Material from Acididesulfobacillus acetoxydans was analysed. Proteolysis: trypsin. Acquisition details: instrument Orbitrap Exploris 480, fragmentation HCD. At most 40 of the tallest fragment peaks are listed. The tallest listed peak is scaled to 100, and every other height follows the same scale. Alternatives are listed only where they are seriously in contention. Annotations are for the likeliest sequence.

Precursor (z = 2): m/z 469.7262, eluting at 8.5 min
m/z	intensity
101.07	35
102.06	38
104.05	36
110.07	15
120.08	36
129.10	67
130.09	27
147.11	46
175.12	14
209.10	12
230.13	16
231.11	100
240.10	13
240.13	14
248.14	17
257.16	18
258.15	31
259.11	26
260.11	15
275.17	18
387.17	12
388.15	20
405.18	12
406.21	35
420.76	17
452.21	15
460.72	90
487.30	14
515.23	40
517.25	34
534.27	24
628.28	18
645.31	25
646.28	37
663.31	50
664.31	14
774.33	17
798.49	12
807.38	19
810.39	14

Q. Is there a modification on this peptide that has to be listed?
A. None to report.

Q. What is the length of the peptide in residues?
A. The peptide has 7 residues.

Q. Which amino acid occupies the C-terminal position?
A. Lysine, i.e. K.

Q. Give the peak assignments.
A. 147.11 is y1, 275.17 is y2, 406.21 is y3, 534.27 is y4, 663.31 is y5, 810.39 is y6, 405.18 is b3, 129.10 is y1-H2O, 130.09 is y1-NH3, 257.16 is y2-H2O, 258.15 is y2-NH3, 517.25 is y4-NH3, 645.31 is y5-H2O, 259.11 is b2-NH3, 387.17 is b3-H2O, 388.15 is b3-NH3, 515.23 is b4-H2O, 774.33 is b6-H2O, 101.07 is a1, 248.14 is a2, 460.72 is prec-H2O++, 260.11 is int. QM, 102.06 is imm. E, 104.05 is imm. M, 120.08 is imm. F

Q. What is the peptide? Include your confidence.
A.
1. QFEQMQK (confidence 99%)